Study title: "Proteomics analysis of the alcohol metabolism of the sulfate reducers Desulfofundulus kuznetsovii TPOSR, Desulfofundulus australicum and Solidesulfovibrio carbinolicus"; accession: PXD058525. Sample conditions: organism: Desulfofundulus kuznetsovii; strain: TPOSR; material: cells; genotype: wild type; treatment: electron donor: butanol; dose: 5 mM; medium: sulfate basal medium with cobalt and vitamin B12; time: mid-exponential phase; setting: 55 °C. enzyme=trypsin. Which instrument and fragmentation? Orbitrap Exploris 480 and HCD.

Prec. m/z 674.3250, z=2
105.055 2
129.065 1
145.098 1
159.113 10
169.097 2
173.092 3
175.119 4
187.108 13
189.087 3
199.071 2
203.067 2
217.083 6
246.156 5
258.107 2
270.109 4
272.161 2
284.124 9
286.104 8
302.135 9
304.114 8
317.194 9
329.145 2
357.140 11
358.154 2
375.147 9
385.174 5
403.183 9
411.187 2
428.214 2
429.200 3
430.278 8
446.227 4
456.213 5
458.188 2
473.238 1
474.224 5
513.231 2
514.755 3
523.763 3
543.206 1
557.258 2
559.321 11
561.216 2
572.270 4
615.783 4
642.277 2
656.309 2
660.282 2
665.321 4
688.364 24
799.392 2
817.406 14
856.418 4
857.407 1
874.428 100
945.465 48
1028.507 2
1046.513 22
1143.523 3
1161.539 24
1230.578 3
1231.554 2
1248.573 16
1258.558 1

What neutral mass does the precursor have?
Applying (m/z − 1.00728) × 2 yields 1346.635 Da.

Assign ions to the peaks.
175.119  y1
246.156  y2
317.194  y3
430.278  y4
559.321  y5
688.364  y6
817.406  y7
874.428  y8
945.465  y9
473.238  y9++
1046.513  y10
523.763  y10++
1161.539  y11
1248.573  y12
187.108  b2
302.135  b3
403.183  b4
474.224  b5
660.282  b7
799.392  y7-H2O
856.418  y8-H2O
857.407  y8-NH3
429.200  y8-NH3++
1028.507  y10-H2O
514.755  y10-H2O++
1143.523  y11-H2O
572.270  y11-H2O++
1231.554  y12-NH3
615.783  y12-H2O++
169.097  b2-H2O
284.124  b3-H2O
385.174  b4-H2O
456.213  b5-H2O
513.231  b6-H2O
642.277  b7-H2O
159.113  a2
446.227  a5
665.321  precursor-H2O++
129.065  internal-AG
145.098  internal-TA-CO
173.092  internal-TA
189.087  internal-DT-CO
199.071  internal-DT-H2O
203.067  internal-SD
217.083  internal-DT
258.107  internal-AGE
286.104  internal-SDT-H2O
304.114  internal-SDT

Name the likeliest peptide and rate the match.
{"VSDTAGEEEIAAR": "99%"}